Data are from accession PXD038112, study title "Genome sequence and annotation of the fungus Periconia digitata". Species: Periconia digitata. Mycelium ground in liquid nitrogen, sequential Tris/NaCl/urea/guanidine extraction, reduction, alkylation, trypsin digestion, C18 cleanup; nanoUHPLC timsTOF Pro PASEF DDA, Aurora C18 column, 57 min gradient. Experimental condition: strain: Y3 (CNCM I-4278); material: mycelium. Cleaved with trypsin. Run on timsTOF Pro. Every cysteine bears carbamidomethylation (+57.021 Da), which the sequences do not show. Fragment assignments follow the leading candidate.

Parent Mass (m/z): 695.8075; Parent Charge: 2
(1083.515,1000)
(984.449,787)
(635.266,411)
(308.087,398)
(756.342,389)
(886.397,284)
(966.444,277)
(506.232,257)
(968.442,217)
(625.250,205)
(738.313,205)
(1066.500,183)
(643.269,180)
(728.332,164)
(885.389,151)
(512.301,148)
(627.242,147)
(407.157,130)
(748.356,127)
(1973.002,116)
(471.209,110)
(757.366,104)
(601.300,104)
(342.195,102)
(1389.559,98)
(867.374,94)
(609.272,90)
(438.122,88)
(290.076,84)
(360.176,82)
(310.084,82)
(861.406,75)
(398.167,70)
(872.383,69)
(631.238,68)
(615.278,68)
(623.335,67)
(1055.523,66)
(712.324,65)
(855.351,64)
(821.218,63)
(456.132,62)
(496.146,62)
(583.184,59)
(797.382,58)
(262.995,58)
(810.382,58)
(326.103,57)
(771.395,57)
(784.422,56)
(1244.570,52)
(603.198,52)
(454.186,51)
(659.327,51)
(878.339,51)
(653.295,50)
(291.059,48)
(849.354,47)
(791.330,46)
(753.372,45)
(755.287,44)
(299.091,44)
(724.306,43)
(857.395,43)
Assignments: y2 +CE (308.087); y3 +V (407.157); y4 +V (506.232); y5 +E (635.266); y6 +I (748.356); b7 (643.269); b8 +I (756.342); b9 +E (885.389); b10 +V (984.449); b11 +V (1083.515); y2-H2O (290.076); b4-H2O (326.103); b5-NH3 (456.132); b7-H2O (625.250); b9-H2O (867.374); b10-H2O (966.444); b11-NH3 (1066.500); a9 (857.395); a11 (1055.523)
Best match: GDGNEGLIEVVCE (prob. 0.90)
Modifications: only the fixed ones
Calculated monoisotopic mass: 1389.6082 Da
Share of listed intensity explained: 56%
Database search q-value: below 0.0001
From protein: O-methyltransferase (PDIGIT_LOCUS7269, A0A9W4UE31)
Position in protein: 395-407
Precursor neutral mass: 1389.600 Da